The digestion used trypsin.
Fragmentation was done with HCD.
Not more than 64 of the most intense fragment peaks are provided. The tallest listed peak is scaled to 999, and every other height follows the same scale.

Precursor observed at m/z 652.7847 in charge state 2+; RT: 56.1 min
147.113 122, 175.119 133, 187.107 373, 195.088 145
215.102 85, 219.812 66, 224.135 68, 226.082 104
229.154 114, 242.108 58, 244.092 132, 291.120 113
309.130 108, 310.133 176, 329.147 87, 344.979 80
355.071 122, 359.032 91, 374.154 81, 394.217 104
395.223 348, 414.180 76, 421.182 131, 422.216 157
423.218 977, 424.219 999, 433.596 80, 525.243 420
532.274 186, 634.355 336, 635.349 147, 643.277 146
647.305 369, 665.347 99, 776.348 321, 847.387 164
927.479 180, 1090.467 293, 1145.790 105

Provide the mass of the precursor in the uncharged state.
The neutral mass is 1303.555 Da, from (m/z − 1.00728) × 2.

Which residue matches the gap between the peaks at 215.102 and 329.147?
Difference 114.045, in line with asparagine (N) (residue mass 114.043).

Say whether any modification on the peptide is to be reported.
None to report.

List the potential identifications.
DVNEAEDDLER
Confidence: 0.99

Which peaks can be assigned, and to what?
175.119 → y1
532.274 → y4
647.305 → y5
776.348 → y6
847.387 → y7
1090.467 → y9
215.102 → b2
329.147 → b3
187.107 → a2

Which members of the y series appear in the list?
y1, y4, y5, y6, y7 and y9.

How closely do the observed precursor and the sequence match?
Calculated m/z: 652.7837; error: +1.6 ppm.